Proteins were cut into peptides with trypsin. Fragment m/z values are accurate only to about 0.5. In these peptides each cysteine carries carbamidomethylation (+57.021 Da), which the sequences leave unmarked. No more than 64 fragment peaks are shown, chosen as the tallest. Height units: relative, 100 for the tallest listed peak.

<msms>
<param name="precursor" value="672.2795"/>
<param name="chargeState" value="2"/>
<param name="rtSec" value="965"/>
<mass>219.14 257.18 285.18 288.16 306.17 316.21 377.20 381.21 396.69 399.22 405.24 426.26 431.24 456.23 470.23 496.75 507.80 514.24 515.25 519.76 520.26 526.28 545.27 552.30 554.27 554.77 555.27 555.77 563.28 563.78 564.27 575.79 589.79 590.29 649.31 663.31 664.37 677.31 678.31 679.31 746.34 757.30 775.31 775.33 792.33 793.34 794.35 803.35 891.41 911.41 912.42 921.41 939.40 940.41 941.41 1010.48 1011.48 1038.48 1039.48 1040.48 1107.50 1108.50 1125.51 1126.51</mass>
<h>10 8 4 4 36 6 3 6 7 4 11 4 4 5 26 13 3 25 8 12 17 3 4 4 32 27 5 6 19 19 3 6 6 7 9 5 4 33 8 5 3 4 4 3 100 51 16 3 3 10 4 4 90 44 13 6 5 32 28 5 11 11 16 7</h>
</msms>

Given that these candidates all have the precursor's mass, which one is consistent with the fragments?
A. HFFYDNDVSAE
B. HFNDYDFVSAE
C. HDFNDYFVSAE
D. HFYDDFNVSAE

Candidate B, HFNDYDFVSAE.

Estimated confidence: 0.99
Annotated peaks: 219.14 y2, 306.17 y3, 405.24 y4, 552.30 y5, 285.18 b2, 399.22 b3, 514.24 b4, 677.31 b5, 792.33 b6, 939.40 b7, 470.23 b7^2, 1038.48 b8, 519.76 b8^2, 1125.51 b9, 563.28 b9^2, 288.16 y3-H2O, 381.21 b3-H2O, 775.31 b6-NH3, 921.41 b7-H2O, 1107.50 b9-H2O, 257.18 a2, 911.41 a7, 1010.48 a8, 649.31 y6-H2O or a5, 663.31 p-H2O^2, 515.25 b4 iso1, 678.31 b5 iso1, 793.34 b6 iso1, 940.41 b7 iso1, 1126.51 b9 iso1